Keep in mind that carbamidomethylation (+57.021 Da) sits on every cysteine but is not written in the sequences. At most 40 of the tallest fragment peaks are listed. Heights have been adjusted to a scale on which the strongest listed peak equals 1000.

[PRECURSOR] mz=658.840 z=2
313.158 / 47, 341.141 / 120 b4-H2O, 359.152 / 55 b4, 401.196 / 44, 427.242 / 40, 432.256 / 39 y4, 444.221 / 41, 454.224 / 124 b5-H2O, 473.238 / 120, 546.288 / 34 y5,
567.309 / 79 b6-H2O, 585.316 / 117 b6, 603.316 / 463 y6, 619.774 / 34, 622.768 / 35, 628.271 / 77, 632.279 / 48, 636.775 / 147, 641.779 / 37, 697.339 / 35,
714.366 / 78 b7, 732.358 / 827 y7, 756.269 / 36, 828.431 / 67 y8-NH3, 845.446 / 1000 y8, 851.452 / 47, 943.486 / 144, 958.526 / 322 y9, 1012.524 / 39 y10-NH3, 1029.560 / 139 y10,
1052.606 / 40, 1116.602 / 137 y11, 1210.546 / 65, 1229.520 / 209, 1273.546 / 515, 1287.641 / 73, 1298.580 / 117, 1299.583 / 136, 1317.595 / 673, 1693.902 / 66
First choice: EASALLEGNLGSR (99%)
Molecular formula: C54H93N17O21; Monoisotopic mass: 1315.6732 Da; Cleavages seen: 8 of 12; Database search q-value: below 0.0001; From protein: Survival factor 1 (PDIGIT_LOCUS5587, A0A9W4UCP5); Location: 306-318; Organism: Periconia digitata; Residues whose order the peaks leave open: E1-A2, L10-R13

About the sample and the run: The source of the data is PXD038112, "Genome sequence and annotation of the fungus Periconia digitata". This one is from Periconia digitata. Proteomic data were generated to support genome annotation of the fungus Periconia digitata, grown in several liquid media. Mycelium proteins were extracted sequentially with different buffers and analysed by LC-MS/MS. Proteolytic enzyme: trypsin. The experiment used timsTOF Pro as its mass spectrometer.